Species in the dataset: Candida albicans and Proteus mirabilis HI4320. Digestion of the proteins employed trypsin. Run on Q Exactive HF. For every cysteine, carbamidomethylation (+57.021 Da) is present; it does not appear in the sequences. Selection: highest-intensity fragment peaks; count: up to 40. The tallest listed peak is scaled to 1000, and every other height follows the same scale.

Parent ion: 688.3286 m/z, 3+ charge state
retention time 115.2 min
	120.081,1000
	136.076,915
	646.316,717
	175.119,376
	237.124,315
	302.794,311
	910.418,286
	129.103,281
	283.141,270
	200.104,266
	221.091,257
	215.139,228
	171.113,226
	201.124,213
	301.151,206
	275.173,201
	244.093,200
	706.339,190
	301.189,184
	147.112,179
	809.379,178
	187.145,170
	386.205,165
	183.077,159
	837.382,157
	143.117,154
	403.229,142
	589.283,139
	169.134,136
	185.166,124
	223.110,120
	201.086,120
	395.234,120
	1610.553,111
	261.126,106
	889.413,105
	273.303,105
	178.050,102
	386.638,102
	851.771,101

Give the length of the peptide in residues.
19 residues long.

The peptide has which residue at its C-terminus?
Lysine, written K.

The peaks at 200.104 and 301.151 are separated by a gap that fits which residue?
Here the gap is 101.047, a match for threonine (T) with its residue mass of 101.048.

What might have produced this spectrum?
AQTISYNDFITYGGEQGAK, confident, 99%

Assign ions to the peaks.
120.08 [imm. F], 129.10 [y1-18], 136.08 [imm. Y], 147.11 [y1], 183.08 [b2-17], 187.15 [int(TI-28)], 200.10 [b2], 201.12 [y2-17], 215.14 [int(TI)], 221.09 [int(YG)], 244.09 [int(GGE)], 275.17 [y3], 283.14 [b3-18], 301.15 [b3], 386.21 [y4-17], 403.23 [y4], 646.32 [y7], 809.38 [y8], 910.42 [y9]